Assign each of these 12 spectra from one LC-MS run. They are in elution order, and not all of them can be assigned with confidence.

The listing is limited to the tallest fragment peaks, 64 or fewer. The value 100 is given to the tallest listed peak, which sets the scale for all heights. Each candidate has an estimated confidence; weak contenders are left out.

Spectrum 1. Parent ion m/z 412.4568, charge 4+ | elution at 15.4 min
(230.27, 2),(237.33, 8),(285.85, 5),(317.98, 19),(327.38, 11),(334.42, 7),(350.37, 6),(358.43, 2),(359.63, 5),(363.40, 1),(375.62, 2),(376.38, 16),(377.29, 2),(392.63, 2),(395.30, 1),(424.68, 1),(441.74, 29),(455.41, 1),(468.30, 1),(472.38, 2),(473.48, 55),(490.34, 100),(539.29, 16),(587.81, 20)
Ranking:
#1 [TMT6plex]-RYS[Phospho]PS[Phospho]PPPK[TMT6plex] (more likely than not)
#2 [TMT6plex]-RY[Phospho]SPS[Phospho]PPPK[TMT6plex] (less likely)
#3 [TMT6plex]-RY[Phospho]S[Phospho]PSPPPK[TMT6plex] (less likely)
Fragment annotation for the first candidate: y1 at 376.38, y2 at 473.48, y2^2 at 237.33, y3^2 at 285.85, y4^2 at 334.42, b6^2 at 539.29, b7^2 at 587.81, b5-98^2 at 441.74, b6-98^2 at 490.34, y1 isotope at 377.29

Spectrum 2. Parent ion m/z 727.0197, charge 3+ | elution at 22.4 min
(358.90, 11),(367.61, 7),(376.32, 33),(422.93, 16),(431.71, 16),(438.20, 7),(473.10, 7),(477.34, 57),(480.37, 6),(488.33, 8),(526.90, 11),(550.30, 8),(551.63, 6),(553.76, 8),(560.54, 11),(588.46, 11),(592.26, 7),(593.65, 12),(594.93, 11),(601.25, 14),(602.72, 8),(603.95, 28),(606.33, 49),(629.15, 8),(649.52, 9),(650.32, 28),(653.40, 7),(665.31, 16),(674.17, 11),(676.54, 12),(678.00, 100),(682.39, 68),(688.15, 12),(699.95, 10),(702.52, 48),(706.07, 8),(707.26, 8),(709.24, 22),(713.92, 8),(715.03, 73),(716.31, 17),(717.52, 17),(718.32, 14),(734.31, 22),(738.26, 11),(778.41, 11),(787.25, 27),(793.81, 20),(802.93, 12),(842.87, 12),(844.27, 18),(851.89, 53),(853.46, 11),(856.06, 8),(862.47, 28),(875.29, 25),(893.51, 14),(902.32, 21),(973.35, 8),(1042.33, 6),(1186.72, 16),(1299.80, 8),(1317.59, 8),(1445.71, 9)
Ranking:
#1 [TMT6plex]-STDSSS[Phospho]VSGSLQQETK[TMT6plex] (about even)
#2 [TMT6plex]-ST[Phospho]DSSSVSGSLQQETK[TMT6plex] (less likely)
#3 [TMT6plex]-STDS[Phospho]SSVSGSLQQETK[TMT6plex] (less likely)
#4 [TMT6plex]-S[Phospho]TDSSSVSGSLQQETK[TMT6plex] (less likely)
Fragment annotation for the first candidate: y1 at 376.32, y2 at 477.34, y3 at 606.33, y4 at 734.31, y4^2 at 367.61, y5 at 862.47, y5^2 at 431.71, y6^2 at 488.33, y8^2 at 560.54, y9^2 at 603.95, y10^2 at 653.40, b7 at 973.35, b10^2 at 602.72, b11 at 1317.59, b12 at 1445.71, b13^2 at 787.25, b14^2 at 851.89, b15^2 at 902.32, y4-18 at 716.31, y9-18^2 at 594.93, y11-98^2 at 688.15, b8-18 at 1042.33, b9-18^2 at 550.30, b10-98^2 at 553.76, b11-18^2 at 650.32, b13-98^2 at 738.26, b13-18^2 at 778.41, b14-98^2 at 802.93, b14-18^2 at 842.87, b15-98^2 at 853.46, b15-18^2 at 893.51, a4 at 592.26

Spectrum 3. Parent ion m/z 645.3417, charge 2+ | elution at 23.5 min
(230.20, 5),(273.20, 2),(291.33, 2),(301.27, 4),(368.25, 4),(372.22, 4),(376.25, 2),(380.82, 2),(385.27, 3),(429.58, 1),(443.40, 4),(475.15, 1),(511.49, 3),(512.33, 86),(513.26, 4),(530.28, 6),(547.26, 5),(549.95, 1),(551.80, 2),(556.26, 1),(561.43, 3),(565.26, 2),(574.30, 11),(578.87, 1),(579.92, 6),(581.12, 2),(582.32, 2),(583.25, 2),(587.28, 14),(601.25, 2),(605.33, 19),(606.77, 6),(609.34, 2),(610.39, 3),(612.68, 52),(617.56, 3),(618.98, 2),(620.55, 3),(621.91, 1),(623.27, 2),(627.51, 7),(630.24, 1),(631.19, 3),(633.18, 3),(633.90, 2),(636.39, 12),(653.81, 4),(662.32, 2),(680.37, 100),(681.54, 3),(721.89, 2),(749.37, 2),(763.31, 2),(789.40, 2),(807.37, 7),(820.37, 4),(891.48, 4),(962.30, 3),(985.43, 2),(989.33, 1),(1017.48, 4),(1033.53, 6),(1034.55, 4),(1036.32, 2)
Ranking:
#1 [TMT6plex]-AAAS[Phospho]PPTPIR (more likely than not)
#2 [TMT6plex]-AAASPPT[Phospho]PIR (less likely)
Fragment annotation for the first candidate: y3 at 385.27, y6 at 680.37, b1 at 301.27, b2 at 372.22, b3 at 443.40, b4 at 610.39, y3-17 at 368.25, y7-98 at 749.37, y8-98 at 820.37, y9-98 at 891.48, b4-98 at 512.33, b5-98 at 609.34, b7-98 at 807.37, b9-98 at 1017.48, a4 at 582.32, precursor-18^2 at 636.39, b4-98 isotope at 513.26, y6 isotope at 681.54

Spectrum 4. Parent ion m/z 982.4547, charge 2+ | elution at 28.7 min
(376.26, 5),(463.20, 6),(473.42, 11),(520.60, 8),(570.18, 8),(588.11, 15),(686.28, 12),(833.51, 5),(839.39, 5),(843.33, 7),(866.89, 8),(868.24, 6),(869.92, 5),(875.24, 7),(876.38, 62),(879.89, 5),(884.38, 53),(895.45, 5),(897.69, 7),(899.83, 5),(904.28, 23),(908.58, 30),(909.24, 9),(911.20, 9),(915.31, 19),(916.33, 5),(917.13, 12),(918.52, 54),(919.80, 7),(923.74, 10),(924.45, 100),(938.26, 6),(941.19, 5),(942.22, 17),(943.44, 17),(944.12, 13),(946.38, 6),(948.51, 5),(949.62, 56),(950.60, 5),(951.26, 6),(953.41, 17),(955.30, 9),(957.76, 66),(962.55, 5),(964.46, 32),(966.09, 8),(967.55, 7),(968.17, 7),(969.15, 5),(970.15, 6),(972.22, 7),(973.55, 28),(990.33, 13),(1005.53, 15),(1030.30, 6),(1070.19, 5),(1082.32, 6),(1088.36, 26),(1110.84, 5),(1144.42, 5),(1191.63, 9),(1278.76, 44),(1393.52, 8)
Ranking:
#1 [TMT6plex]-S[Phospho]SSDSWEPTSAGSK[TMT6plex] (about even)
#2 [TMT6plex]-SS[Phospho]SDSWEPTSAGSK[TMT6plex] (less likely)
#3 [TMT6plex]-SSS[Phospho]DSWEPTSAGSK[TMT6plex] (less likely)
Fragment annotation for the first candidate: y1 at 376.26, y2 at 463.20, y7 at 876.38, y8 at 1005.53, y9 at 1191.63, y10 at 1278.76, b4 at 686.28, b7 at 1088.36, b7-98 at 990.33, precursor-18^2 at 973.55

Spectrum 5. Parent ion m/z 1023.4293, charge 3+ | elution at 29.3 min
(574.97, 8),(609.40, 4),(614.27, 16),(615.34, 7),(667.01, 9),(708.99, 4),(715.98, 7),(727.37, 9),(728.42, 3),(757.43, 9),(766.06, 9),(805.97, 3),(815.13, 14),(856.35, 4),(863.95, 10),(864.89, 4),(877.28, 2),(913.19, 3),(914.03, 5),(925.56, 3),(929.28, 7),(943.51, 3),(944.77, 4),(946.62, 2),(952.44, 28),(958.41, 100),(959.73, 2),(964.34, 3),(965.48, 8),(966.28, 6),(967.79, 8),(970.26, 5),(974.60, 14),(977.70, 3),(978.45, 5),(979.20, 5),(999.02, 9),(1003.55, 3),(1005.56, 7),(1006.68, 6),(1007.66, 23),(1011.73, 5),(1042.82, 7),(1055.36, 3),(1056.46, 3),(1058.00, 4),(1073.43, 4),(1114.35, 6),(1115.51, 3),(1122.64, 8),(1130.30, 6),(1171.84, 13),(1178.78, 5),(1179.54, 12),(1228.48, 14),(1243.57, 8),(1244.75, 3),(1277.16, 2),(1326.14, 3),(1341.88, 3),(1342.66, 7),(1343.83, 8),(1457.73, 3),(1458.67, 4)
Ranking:
#1 [TMT6plex]-SQTTTERDS[Phospho]DT[Phospho]DVEEEELPVENR (more likely than not)
#2 [TMT6plex]-SQTTT[Phospho]ERDSDT[Phospho]DVEEEELPVENR (less likely)
#3 [TMT6plex]-S[Phospho]QTTTERDSDT[Phospho]DVEEEELPVENR (less likely)
#4 [TMT6plex]-SQTT[Phospho]TERDSDT[Phospho]DVEEEELPVENR (less likely)
Fragment annotation for the first candidate: y5 at 614.27, y6 at 727.37, y7 at 856.35, y10 at 1243.57, y11 at 1342.66, y12 at 1457.73, b8^2 at 574.97, b12^2 at 863.95, b17^2 at 1171.84, b18^2 at 1228.48, b20^2 at 1326.14, b9-98^2 at 609.40, b10-98^2 at 667.01, b11-98^2 at 757.43, b12-98^2 at 815.13, b16-98^2 at 1058.00, b17-98^2 at 1122.64, b21-98^2 at 1341.88, y5 isotope at 615.34, y6 isotope at 728.42, y10 isotope at 1244.75, y12 isotope at 1458.67

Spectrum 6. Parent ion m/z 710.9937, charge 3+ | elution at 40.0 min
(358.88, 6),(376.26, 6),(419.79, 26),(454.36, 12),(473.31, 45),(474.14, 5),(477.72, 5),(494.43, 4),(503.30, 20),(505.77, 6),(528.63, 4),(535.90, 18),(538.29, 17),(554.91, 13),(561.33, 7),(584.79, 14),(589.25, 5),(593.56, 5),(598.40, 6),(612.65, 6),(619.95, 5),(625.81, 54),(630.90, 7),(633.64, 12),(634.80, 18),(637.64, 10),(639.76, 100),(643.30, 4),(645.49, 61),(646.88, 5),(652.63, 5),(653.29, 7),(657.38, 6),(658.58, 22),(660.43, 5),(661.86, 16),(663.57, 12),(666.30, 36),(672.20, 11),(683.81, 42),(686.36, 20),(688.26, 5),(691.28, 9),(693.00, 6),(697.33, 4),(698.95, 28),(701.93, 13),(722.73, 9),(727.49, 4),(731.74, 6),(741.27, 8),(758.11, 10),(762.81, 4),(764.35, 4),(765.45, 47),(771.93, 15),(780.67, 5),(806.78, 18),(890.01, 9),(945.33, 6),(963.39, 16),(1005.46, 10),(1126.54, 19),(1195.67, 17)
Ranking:
#1 [TMT6plex]-YSPTSPTYS[Phospho]PTS[Phospho]PK[TMT6plex] (highly likely)
Fragment annotation: y1 at 376.26, y2 at 473.31, y4 at 741.27, y5^2 at 419.79, y6 at 1005.46, y6^2 at 503.30, y7^2 at 584.79, y9^2 at 683.81, y10^2 at 727.49, b5 at 765.45, b7 at 963.39, b8 at 1126.54, y4-98 at 643.30, y6-98^2 at 454.36, y7-98^2 at 535.90, y9-98^2 at 634.80, b4-18 at 660.43, b8-18^2 at 554.91, b9-98 at 1195.67, b9-98^2 at 598.40, b10-98^2 at 646.88, b11-98^2 at 697.33, y2 isotope at 474.14

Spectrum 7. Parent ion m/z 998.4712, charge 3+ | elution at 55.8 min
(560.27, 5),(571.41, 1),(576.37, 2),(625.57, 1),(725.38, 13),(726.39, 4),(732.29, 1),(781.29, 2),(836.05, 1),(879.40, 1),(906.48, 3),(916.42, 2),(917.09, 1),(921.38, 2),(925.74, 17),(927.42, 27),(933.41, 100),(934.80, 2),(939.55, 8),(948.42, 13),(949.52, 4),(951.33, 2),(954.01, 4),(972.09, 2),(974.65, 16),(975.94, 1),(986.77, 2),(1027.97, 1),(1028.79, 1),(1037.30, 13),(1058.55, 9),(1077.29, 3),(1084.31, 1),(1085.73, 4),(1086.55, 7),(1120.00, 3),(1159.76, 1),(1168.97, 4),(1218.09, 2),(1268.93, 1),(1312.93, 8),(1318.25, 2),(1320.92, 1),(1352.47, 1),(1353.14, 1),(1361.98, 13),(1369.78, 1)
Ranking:
#1 [TMT6plex]-SQDATFS[Phospho]PGSEQAEK[TMT6plex]S[Phospho]PGPIVSR (more likely than not)
#2 [TMT6plex]-SQDATFSPGS[Phospho]EQAEK[TMT6plex]S[Phospho]PGPIVSR (less likely)
#3 [TMT6plex]-SQDATFS[Phospho]PGS[Phospho]EQAEK[TMT6plex]SPGPIVSR (less likely)
Fragment annotation for the first candidate: y7 at 725.38, y16^2 at 974.65, b3 at 560.27, y20-98^2 at 1168.97, b7-98 at 948.42, y16-98^2 or y15^2 at 925.74, y7 isotope at 726.39, b7-98 isotope at 949.52

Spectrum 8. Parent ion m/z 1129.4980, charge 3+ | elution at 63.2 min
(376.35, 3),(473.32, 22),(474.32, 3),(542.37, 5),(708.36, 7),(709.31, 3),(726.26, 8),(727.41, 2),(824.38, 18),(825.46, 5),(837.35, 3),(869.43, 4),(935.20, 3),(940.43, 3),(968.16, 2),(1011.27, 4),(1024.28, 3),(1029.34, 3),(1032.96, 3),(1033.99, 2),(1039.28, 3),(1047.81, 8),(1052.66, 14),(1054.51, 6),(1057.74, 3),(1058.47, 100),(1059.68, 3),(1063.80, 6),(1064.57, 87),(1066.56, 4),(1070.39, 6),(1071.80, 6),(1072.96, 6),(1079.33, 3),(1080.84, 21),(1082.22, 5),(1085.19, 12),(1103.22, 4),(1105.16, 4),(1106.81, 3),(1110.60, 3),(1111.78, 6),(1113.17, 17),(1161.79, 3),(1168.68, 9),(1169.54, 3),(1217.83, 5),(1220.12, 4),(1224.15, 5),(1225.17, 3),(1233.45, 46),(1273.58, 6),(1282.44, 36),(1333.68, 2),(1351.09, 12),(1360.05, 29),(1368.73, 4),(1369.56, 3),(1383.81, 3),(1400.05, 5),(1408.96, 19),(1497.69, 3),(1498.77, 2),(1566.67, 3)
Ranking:
#1 [TMT6plex]-TAHNSEAADLEES[Phospho]FNEHELEPSS[Phospho]PK[TMT6plex] (highly likely)
#2 [TMT6plex]-TAHNSEAADLEES[Phospho]FNEHELEPS[Phospho]SPK[TMT6plex] (less likely)
Fragment annotation for the first candidate: y1 at 376.35, y2 at 473.32, y5 at 824.38, y7 at 1066.56, y18^2 at 1224.15, b6 at 869.43, b7 at 940.43, b11 at 1368.73, b12 at 1497.69, b20^2 at 1282.44, y3-98 at 542.37, y5-98 at 726.26, y16-98^2 at 1082.22, b13-98 at 1566.67, b17-98^2 at 1047.81, b19-98^2 at 1168.68, b20-98^2 at 1233.45, b23-98^2 at 1408.96, y2 isotope at 474.32, y5 isotope at 825.46, b11 isotope at 1369.56, b12 isotope at 1498.77

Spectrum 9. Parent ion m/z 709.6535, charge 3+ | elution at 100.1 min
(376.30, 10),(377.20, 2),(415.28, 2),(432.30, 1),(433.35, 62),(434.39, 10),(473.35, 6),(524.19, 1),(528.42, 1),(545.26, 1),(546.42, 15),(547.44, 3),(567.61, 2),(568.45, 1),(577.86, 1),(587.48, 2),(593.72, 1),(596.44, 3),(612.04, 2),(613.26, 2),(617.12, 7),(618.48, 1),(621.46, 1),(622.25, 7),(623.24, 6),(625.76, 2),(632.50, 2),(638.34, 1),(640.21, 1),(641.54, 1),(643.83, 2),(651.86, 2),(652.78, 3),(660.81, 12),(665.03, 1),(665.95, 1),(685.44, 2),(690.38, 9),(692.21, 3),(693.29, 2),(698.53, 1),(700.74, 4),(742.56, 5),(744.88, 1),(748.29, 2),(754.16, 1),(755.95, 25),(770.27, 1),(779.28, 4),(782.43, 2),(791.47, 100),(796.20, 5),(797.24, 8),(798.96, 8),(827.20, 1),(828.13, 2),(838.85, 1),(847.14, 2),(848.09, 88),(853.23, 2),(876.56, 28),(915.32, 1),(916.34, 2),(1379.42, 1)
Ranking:
#1 [TMT6plex]-DMS[Phospho]PLS[Phospho]ETEMALGK[TMT6plex] (more likely than not)
#2 [TMT6plex]-DMS[Phospho]PLSET[Phospho]EMALGK[TMT6plex] (less likely)
#3 [TMT6plex]-DMSPLS[Phospho]ET[Phospho]EMALGK[TMT6plex] (less likely)
Fragment annotation for the first candidate: y1 at 376.30, y2 at 433.35, y3 at 546.42, b9^2 at 690.38, b10^2 at 755.95, b11^2 at 791.47, b12^2 at 848.09, b13^2 at 876.56, y10-18^2 at 685.44, b11-98^2 at 742.56, b11-18^2 at 782.43, b12-98^2 at 798.96, y1 isotope at 377.20, y2 isotope at 434.39, y3 isotope at 547.44

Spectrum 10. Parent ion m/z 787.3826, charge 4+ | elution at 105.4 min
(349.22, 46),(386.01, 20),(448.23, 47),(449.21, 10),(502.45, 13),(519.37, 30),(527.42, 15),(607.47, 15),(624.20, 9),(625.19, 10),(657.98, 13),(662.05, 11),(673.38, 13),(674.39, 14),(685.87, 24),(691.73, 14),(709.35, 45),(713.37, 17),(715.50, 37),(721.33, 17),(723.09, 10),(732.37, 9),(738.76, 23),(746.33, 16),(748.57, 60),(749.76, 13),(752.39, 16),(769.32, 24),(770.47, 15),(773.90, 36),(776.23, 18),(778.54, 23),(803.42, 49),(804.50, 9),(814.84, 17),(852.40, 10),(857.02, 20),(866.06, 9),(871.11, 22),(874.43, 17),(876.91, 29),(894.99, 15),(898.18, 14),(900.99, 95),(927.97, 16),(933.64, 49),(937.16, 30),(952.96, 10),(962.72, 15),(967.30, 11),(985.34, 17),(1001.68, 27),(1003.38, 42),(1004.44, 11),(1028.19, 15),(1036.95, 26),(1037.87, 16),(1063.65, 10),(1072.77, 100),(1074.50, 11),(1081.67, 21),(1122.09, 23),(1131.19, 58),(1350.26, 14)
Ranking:
#1 [TMT6plex]-LDS[Phospho]PPPSPITEASEAAEAAEAGNLAVSSR (highly likely)
#2 [TMT6plex]-LDSPPPS[Phospho]PITEASEAAEAAEAGNLAVSSR (less likely)
Fragment annotation for the first candidate: y3 at 349.22, y4 at 448.23, y5 at 519.37, y7 at 746.33, y8 at 803.42, y9 at 874.43, y11 at 1074.50, y14^2 at 673.38, y15^2 at 709.35, y20^2 at 967.30, b3 at 625.19, b14^2 at 866.06, b16^2 at 937.16, b17^2 at 1001.68, b18^2 at 1036.95, b25^2 at 1350.26, b3-98 at 527.42, b4-98 at 624.20, b5-98 at 721.33, b14-18^2 at 857.02, b18-18^2 at 1028.19, y18^2 or b15-98^2 at 852.40, y10 or b7 at 1003.38, b19-18^2 or y22-18^2 at 1063.65, y22^2 or b19^2 at 1072.77, y4 isotope at 449.21, y8 isotope at 804.50

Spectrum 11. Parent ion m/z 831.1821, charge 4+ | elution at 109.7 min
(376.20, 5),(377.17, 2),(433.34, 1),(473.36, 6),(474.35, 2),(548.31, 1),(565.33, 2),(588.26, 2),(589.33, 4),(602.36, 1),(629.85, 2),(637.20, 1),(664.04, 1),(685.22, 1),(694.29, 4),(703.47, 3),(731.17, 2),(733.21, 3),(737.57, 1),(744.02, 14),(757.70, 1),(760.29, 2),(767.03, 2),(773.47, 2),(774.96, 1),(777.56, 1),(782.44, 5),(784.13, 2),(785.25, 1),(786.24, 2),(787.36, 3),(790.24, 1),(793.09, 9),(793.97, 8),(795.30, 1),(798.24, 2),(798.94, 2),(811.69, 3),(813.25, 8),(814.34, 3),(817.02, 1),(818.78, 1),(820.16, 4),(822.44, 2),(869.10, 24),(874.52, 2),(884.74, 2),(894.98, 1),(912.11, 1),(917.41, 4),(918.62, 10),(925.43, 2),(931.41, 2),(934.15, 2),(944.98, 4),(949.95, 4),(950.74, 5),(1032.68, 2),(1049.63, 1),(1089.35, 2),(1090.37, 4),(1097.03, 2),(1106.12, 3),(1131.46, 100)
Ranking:
#1 [TMT6plex]-AATTEPTEVEEVVPALEPTETLLS[Phospho]EK[TMT6plex] (about even)
#2 [TMT6plex]-AATTEPTEVEEVVPALEPTET[Phospho]LLSEK[TMT6plex] (less likely)
#3 [TMT6plex]-AATTEPTEVEEVVPALEPT[Phospho]ETLLSEK[TMT6plex] (less likely)
Fragment annotation for the first candidate: y1 at 376.20, y13^2 at 869.10, y14^2 at 918.62, b3 at 473.36, b5 at 703.47, b12^2 at 744.02, y8-98 at 1131.46, y13-98^2 at 820.16, b6-18 at 782.44, y1 isotope at 377.17, b3 isotope at 474.35

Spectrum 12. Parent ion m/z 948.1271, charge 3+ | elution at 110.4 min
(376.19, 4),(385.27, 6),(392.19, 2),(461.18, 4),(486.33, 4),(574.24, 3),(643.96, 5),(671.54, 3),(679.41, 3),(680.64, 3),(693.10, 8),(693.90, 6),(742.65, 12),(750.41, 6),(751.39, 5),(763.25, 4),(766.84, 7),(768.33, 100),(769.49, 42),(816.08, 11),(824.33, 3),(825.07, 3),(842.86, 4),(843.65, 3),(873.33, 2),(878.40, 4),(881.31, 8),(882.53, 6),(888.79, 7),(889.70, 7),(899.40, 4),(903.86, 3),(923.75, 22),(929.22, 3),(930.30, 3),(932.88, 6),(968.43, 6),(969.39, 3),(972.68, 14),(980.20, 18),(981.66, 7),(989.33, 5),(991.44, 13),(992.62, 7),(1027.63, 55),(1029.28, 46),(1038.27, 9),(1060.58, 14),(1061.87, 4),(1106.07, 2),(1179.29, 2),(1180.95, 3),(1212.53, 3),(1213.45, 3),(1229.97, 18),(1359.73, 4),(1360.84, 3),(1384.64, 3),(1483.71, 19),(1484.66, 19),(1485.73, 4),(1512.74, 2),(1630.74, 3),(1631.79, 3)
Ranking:
#1 [TMT6plex]-VTFGEDLS[Phospho]PEVFDESLPANTPLR (almost certain)
Fragment annotation: y3 at 385.27, y4 at 486.33, y7 at 768.33, y8 at 881.31, y9 at 968.43, y11 at 1212.53, y12 at 1359.73, y15^2 at 842.86, b5 at 763.25, b6 at 878.40, b7 at 991.44, b10 at 1384.64, b11 at 1483.71, b11^2 at 742.65, b12 at 1630.74, b12^2 at 816.08, b13^2 at 873.33, b16^2 at 1038.27, b20^2 at 1229.97, y7-18 at 750.41, b8-98 at 1060.58, b12-98^2 at 766.84, b13-98^2 at 824.33, b14-98^2 at 888.79, b15-18^2 at 972.68, b16-18^2 at 1029.28, b11-98^2 or b10^2 at 693.10, y7 isotope at 769.49, y9 isotope at 969.39, b7 isotope at 992.62, y11 isotope at 1213.45, y12 isotope at 1360.84, b11 isotope at 1484.66, b12 isotope at 1631.79

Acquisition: Source organism: Homo sapiens. The study examines how short (3 h) amino acid withdrawal remodels the phosphoproteome of cytosolic and nuclear fractions of HEK293T cells. Fractionated samples from fed and starved cells were combined by TMT labelling, enriched for phosphopeptides and split into high-pH fractions. Experimental condition: strain: HEK293T; material: cells; extract: phosphopeptide enrichment (Fe-NTA); fraction: 4. Proteolysis was carried out with trypsin. Mass spectrometer Orbitrap Fusion Lumos, fragmentation CID. The fragment scans are low resolution (about ±0.5 m/z).